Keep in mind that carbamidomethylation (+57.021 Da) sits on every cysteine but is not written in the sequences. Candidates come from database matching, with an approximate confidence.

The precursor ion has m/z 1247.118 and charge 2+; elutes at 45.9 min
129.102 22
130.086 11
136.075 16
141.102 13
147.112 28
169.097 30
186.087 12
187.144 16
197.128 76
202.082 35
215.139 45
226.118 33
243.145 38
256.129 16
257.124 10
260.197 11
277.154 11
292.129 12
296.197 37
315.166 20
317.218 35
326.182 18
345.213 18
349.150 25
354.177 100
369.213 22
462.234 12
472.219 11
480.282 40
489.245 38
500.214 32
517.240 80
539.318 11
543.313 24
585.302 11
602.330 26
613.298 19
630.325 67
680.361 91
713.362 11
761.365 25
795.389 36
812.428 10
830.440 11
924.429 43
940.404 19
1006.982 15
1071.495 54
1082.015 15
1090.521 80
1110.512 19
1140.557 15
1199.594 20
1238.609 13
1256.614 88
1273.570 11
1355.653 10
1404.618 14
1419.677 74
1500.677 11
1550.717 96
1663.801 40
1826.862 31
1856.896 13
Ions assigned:
y(1) 147.112
y(2) 260.197
y(3) 317.218
y(4) 480.282
y(6) 680.361
y(7) 795.389
y(8) 924.429
y(9) 1071.495
y(10) 1199.594
y(11) 1256.614
y(12) 1419.677
y(13) 1550.717
y(14) 1663.801
y(15) 1826.862
y(19)++ 1090.521
b(2) 215.139
b(6) 539.318
b(8) 830.440
y(1)-H2O 129.102
y(1)-NH3 130.086
y(19)-NH3++ 1082.015
b(2)-H2O 197.128
b(3)-H2O 296.197
b(8)-H2O 812.428
a(2) 187.144
parent-NH3++ 1238.609
internal PA-CO 141.102
internal PA 169.097
internal GQ 186.087
internal PAG 226.118
internal AGQ 257.124
internal YI 277.154
internal QY 292.129
internal GQY 349.150
internal PAGQ 354.177
internal TVPA 369.213
internal GQYI 462.234
internal PAGQY 517.240
internal PAGQYI 630.325
imm(Y) 136.075
Leading candidate: ITVPAGQYIMYGKFEDGE(me)YGIK
Estimated confidence: strong
PTMs: methylation on E18
Calculated monoisotopic mass: 2492.2297 Da
Backbone bonds with an ion: 17 of 21
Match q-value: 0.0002
Precursor neutral mass: 2492.221 Da

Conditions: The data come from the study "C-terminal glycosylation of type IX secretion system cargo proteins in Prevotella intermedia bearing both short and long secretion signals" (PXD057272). The biological material was derived from Prevotella intermedia ATCC 25611 = DSM 20706. Conditions of this sample: strain: ATCC 25611; medium: brain-heart infusion and tryptic soy broth with hemin, vitamin K and cysteine; time: 24 h growth. For digestion, trypsin was used. The measurements were made on Orbitrap Fusion Lumos.